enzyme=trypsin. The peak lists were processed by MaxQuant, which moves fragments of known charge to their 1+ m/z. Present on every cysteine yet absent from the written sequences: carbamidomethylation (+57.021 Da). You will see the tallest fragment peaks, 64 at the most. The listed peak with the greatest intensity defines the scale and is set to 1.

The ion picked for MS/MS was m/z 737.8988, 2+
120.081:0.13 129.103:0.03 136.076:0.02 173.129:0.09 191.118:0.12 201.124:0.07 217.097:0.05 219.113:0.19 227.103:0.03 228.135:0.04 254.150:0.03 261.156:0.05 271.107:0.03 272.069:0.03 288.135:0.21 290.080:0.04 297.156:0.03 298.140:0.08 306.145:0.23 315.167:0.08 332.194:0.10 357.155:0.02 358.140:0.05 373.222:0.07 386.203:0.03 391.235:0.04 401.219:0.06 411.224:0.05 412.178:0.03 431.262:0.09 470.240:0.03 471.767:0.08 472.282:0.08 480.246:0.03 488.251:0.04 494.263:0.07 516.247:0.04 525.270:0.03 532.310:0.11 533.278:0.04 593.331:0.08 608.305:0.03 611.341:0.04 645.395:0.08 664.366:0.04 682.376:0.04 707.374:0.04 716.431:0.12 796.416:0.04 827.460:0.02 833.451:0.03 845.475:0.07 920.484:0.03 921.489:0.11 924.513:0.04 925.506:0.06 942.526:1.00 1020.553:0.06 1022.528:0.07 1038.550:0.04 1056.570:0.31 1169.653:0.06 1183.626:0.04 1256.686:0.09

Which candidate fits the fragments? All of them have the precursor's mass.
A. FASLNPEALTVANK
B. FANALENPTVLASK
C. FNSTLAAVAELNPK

FASLNPEALTVANK, option A.

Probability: 99%
Fragment assignments: y9 (942.526) | y10 (1056.570) | b3 (306.145) | b3-H2O (288.135) | b2 (219.113) | F immonium (120.081) | a2 (191.118) | y7 (716.431) | y5 (532.310) | y3 (332.194) | y12 (1256.686) | internal SL-CO (173.129) | y4 (431.262) | y6 (645.395) | y3-NH3 (315.167) | y9^2+ (471.767) | internal PEA (298.140) | internal SL (201.124) | y8 (845.475) | y11 (1169.653) | y9-NH3 (925.506) | b4-H2O (401.219) | y2 (261.156) | internal PEAL (411.224) | internal PEALTV (611.341) | y9-H2O (924.513) | b5 (533.278) | b5-NH3 (516.247) | y10-H2O (1038.550) | y13^2+ (664.366) | internal LN (228.135) | internal PE (227.103) | y1-H2O (129.103) | internal ASLN (386.203) | y8-H2O (827.460)